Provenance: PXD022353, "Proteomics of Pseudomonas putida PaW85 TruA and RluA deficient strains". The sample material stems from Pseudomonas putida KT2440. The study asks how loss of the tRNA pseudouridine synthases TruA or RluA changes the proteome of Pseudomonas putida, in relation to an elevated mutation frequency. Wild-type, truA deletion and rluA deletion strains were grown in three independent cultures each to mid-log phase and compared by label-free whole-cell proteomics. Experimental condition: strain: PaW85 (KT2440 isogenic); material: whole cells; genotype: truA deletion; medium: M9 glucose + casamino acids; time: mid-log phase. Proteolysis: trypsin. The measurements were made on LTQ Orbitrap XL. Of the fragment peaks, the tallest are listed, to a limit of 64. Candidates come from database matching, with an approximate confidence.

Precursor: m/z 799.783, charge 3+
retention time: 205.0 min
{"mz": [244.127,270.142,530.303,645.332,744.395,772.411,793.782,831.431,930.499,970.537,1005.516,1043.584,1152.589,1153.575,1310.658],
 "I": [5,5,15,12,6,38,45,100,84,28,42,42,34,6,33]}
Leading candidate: ESLKDLLALQDKLVSVDNIQR (90%)
Molecular formula: C104H181N29O35
Calculated mass: 2396.3275 Da
Share of listed intensity explained: 68%
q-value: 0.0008
Protein match: Chromosomal replication initiator protein DnaA (dnaA, P0A116)
Residues: 400-420
Measured neutral mass: 2396.327 Da
Interpreted peaks: y4 530.30 | y5 645.33 | y6 744.40 | y7 831.43 | y8 930.50 | y9 1043.58 | y17++ 970.54 | precursor-H2O+++ 793.78 | internal KD 244.13